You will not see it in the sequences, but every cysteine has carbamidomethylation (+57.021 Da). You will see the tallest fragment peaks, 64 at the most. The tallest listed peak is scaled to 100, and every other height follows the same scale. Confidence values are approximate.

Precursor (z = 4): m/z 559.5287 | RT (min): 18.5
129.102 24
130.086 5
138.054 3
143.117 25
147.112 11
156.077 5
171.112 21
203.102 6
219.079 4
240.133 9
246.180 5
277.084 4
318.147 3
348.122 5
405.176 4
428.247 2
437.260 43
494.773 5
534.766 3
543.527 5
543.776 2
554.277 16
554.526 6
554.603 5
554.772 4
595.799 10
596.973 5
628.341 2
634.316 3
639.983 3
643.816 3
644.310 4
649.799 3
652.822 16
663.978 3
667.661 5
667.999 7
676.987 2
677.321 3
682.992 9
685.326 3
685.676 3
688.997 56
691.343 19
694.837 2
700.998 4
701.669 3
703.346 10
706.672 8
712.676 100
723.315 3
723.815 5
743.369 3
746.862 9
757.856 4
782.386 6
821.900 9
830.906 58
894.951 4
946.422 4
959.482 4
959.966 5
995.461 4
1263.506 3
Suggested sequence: VAM(+15.99)EKPASTNSDDVRDEKVK - 99%
Bond coverage: 14 of 19
Protein match: Glucose-6-phosphate 1-dehydrogenase (G6PD, P11413)
Residues: 271-290
Species: Homo sapiens
Observed mass: 2234.086 Da
Annotation:
m/z 147.112: y1
m/z 246.180: y2
m/z 437.260: y7(2+)
m/z 494.773: y8(2+)
m/z 595.799: y10(2+)
m/z 652.822: y11(2+)
m/z 703.346: y12(2+)
m/z 746.862: y13(2+)
m/z 782.386: y14(2+)
m/z 830.906: y15(2+)
m/z 554.277: y15(3+)
m/z 894.951: y16(2+)
m/z 596.973: y16(3+)
m/z 959.482: y17(2+)
m/z 639.983: y17(3+)
m/z 688.997: y18(3+)
m/z 712.676: y19(3+)
m/z 171.112: b2
m/z 318.147: b3
m/z 743.369: b7
m/z 995.461: b18(2+)
m/z 663.978: b18(3+)
m/z 129.102: y1-H2O
m/z 130.086: y1-NH3
m/z 543.776: y9-NH3(2+)
m/z 643.816: y11-H2O(2+)
m/z 644.310: y11-NH3(2+)
m/z 694.837: y12-NH3(2+)
m/z 821.900: y15-H2O(2+)
m/z 143.117: a2
m/z 543.527: precursor-CH4SO(4+)
m/z 219.079: AM(+15.99) internal
m/z 277.084: M(+15.99)E internal
m/z 348.122: AM(+15.99)E internal
m/z 405.176: M(+15.99)EK internal

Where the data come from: Organism(s): Homo sapiens. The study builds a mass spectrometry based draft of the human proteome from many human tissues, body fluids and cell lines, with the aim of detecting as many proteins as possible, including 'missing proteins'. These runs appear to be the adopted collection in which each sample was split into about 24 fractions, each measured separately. Fragmented by HCD.